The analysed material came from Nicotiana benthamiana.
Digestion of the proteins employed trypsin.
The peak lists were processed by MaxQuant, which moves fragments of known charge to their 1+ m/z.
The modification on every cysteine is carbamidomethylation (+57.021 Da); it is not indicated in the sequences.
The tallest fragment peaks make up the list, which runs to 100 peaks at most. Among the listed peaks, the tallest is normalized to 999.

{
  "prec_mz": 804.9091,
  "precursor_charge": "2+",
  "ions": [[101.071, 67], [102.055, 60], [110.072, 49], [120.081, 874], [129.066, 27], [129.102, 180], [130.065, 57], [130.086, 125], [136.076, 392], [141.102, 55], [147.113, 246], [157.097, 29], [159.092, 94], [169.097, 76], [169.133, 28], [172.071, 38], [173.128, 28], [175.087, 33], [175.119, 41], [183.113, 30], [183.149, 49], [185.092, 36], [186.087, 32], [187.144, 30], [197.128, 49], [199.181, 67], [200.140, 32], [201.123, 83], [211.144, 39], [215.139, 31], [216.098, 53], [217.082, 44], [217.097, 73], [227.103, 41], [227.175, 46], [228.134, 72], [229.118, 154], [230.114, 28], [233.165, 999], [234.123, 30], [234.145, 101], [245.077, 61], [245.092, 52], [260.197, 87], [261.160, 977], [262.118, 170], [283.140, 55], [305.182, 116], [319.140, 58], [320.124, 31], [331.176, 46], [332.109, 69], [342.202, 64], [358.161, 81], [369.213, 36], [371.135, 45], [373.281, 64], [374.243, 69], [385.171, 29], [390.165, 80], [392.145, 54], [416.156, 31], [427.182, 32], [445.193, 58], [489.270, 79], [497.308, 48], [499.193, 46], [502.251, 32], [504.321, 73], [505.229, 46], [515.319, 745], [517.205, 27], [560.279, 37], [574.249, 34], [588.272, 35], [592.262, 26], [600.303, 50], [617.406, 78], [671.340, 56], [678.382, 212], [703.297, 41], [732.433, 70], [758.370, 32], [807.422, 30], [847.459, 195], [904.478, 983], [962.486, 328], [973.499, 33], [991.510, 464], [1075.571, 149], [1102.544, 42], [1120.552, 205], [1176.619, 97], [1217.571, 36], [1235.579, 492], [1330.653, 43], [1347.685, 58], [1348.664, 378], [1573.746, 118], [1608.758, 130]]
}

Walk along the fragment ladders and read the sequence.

With m/z 804.9091 and charge 2+, the precursor has a neutral mass of 1607.804 Da.

The y series is read from the C-terminus and starts from water plus a proton (19.018):
y1 147.113: +128.095 = K
y2 234.145: +87.032 = S
y3 305.182: +71.037 = A
y5 515.319: +210.137 = possibly L/I + P
y6 678.382: +163.063 = Y
y7 807.422: +129.040 = E
y8 904.478: +97.056 = P
y9 991.510: +87.032 = S
y10 1120.552: +129.042 = E
y11 1235.579: +115.027 = D
y12 1348.664: +113.085 = L/I
Last y ion to whole peptide (MH+): 260.15 = possibly F + L/I

With a proton (1.007) as the starting point, the b ladder from the N-terminus reads:
b2 261.160: +260.153 = possibly F + L/I
b3 374.243: +113.083 = L/I
b4 489.270: +115.027 = D

Reading, N- to C-terminus: <gap 260.153>LDESPEY<gap 210.137>ASK (unresolved stretches are given as masses). Any L could be I.

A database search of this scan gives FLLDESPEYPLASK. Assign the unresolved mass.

260.153: FL, 260.152 by calculation
210.137: PL, 210.137 by calculation
Calculated mass 1607.808 Da; observed 1607.804 Da.

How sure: 99%
Ion assignments:
* 147.113 = y1
* 234.145 = y2
* 305.182 = y3
* 515.319 = y5
* 678.382 = y6
* 807.422 = y7
* 904.478 = y8
* 991.510 = y9
* 1120.552 = y10
* 1235.579 = y11
* 1348.664 = y12
* 261.160 = b2
* 374.243 = b3
* 489.270 = b4
* 129.102 = y1-H2O
* 130.086 = y1-NH3
* 497.308 = y5-H2O
* 973.499 = y9-H2O
* 1102.544 = y10-H2O
* 1217.571 = y11-H2O
* 1330.653 = y12-H2O
* 600.303 = b5-H2O
* 233.165 = a2
* 157.097 = internal SP-CO
* 183.149 = internal PL-CO
* 185.092 = internal SP
* 199.181 = internal LL-CO
* 201.123 = internal LD-CO
* 211.144 = internal PL
* 217.082 = internal ES
* 227.103 = internal PE
* 227.175 = internal LL
* 229.118 = internal LD
* 245.077 = internal DE
* 332.109 = internal DES
* 342.202 = internal LLD
* 358.161 = internal LDE
* 369.213 = internal PLAS
* 390.165 = internal PEY
* 445.193 = internal LDES
* 671.340 = internal PEYPLA
* 102.055 = Imm-E
* 120.081 = Imm-F
* 136.076 = Imm-Y